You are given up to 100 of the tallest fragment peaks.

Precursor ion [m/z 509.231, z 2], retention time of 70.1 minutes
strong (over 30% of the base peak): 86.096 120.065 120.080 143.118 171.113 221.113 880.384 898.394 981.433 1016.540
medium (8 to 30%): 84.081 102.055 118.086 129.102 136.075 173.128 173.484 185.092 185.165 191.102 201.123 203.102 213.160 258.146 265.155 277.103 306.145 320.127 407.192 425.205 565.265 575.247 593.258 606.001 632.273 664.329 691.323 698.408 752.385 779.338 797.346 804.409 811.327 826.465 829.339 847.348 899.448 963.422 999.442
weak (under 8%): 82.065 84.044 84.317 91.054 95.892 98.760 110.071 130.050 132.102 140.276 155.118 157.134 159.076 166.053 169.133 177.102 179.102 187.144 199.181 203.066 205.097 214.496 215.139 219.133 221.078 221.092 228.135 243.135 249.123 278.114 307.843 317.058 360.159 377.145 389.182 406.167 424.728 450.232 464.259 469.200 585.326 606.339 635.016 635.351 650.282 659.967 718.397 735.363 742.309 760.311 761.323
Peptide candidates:
1. GLSDGYGFTT: 0.99
Chemical formula: C45H64N10O17
Monoisotopic mass: 1016.4451 Da
Share of listed intensity explained: 53%
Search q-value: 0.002
Measured neutral mass: 1016.447 Da
Order not shown by the fragments: G1-L2, D4-Y6
Peaks accounted for:
- y1 +T, 120.07
- y2 +T, 221.11
- y4 +GF, 425.21
- y7 +DGY, 760.31
- y8 +S, 847.35
- b2 +GL, 171.11
- b3 +S, 258.15
- b6 +DGY, 593.26
- b7 +G, 650.28
- b8 +F, 797.35
- b9 +T, 898.39
- y1-H2O, 102.06
- y2-H2O, 203.10
- y4-H2O, 407.19
- y7-H2O, 742.31
- y8-H2O, 829.34
- b6-H2O, 575.25
- b7-H2O, 632.27
- b8-H2O, 779.34
- b9-H2O, 880.38
- a2, 143.12
- a6, 565.27
- internal LS-CO, 173.13
- internal GF-CO, 177.10
- internal LS, 201.12
- internal SD, 203.07
- internal GF, 205.10
- internal GY, 221.09
- internal FT, 249.12
- internal GYG, 278.11
- internal GFT, 306.15
- L/I immonium, 86.10
- F immonium, 120.08
- Y immonium, 136.08

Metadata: The sample comes from Homo sapiens. Prep note: protease digestion skipped. Source instrument: Orbitrap Fusion.